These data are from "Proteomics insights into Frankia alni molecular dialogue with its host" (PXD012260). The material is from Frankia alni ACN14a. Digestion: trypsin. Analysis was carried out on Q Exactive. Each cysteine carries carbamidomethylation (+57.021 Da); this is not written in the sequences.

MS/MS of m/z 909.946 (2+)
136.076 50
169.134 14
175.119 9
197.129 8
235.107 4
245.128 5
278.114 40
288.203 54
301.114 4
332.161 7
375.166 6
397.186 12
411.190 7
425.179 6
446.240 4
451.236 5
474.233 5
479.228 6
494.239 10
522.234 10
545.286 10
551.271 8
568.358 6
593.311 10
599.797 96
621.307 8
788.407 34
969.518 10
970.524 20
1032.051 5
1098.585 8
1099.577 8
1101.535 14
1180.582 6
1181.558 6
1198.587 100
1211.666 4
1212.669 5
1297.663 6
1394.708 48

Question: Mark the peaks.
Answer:
175.119 → y1
288.203 → y2
788.407 → y6
1101.535 → y9
551.271 → y9 2+
1198.587 → y10
599.797 → y10 2+
1297.663 → y11
1394.708 → y12
278.114 → b3
425.179 → b4
522.234 → b5
621.307 → b6
1180.582 → y10-H2O
1181.558 → y10-NH3
397.186 → a4
494.239 → a5
593.311 → a6
169.134 → internal-PV-CO
197.129 → internal-PV
245.128 → internal-FP
411.190 → internal-PPTD
136.076 → imm. Y

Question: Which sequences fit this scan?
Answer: GGYFPVPPTDHFTDLR - secure, 99%

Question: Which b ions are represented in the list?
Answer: b3, b4, b5 and b6.

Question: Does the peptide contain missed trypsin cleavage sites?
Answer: Zero missed sites.